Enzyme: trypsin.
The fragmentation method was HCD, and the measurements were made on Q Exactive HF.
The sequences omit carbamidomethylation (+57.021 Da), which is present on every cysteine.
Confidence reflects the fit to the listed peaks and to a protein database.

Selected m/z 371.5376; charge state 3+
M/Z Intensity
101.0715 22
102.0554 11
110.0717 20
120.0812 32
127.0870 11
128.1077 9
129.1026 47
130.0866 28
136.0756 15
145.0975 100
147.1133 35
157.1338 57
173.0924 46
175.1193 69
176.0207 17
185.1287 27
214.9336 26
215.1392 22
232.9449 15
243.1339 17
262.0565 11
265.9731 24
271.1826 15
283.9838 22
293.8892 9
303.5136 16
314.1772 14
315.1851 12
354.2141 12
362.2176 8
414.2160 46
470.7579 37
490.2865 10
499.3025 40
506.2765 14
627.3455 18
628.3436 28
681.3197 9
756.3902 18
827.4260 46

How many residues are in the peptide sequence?
Residue count: 10.

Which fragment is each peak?
145.0975: a(2), 157.1338: AI-CO internal, 129.1026: y(1)-H2O, 173.0924: b(2), 414.2160: y(7)(2+), 827.4260: y(7), 470.7579: y(8)(2+), 147.1133: y(1), 130.0866: y(1)-NH3, 185.1287: AI internal, 215.1392: TL internal, 110.0717: imm(H), 756.3902: y(6), 627.3455: y(5), 314.1772: y(5)(2+), 506.2765: y(9)(2+), 102.0554: imm(E), 490.2865: y(4)

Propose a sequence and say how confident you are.
TAIAEHETLK
Assignment confidence: 0.99

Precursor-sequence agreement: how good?
The deviation from the calculated m/z of 371.5364 is +3.3 ppm.

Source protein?
serine-type D-Ala-D-Ala carboxypeptidase (KB449_30670, A0ABT6TR75, Cohnella hashimotonis), residues 330 to 339.